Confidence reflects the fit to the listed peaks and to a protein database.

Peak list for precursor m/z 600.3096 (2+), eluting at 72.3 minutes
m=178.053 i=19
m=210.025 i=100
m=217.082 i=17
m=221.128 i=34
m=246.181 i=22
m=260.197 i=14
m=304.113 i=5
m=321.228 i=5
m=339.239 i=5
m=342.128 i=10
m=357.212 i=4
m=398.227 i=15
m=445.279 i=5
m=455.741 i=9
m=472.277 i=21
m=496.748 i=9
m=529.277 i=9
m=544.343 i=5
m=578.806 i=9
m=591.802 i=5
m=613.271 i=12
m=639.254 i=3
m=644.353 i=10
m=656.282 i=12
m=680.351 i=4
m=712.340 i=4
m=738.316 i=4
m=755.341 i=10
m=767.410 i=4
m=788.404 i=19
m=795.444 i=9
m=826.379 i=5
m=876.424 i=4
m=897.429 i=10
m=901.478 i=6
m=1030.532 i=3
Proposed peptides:
1. (+43.01)-VFDHNVANLK (confidence 90%)
Mods: carbamylation on the N-terminus
Monoisotopic mass: 1198.6095 Da
Precursor mass error: -4.0 ppm
Matched intensity: 25%
Cleavages seen: 7 of 9
Measured neutral mass: 1198.605 Da
Interpreted peaks:
* 398.227 = y7++
* 260.197 = y2+
* 656.282 = b5+
* 755.341 = b6+
* 529.277 = y9++
* 795.444 = y7+
* 455.741 = y8++
* 445.279 = y4+
* 544.343 = y5+
* 826.379 = b7+
* 591.802 = precursor-NH3++
* 357.212 = y3-NH3+
* 738.316 = b6-NH3+
* 639.254 = b5-NH3+

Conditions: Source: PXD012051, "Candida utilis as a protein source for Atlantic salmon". Sample from Salmo salar. Sample conditions: material: blood plasma. Proteolysis was carried out with trypsin. The instrument in this experiment was Q Exactive.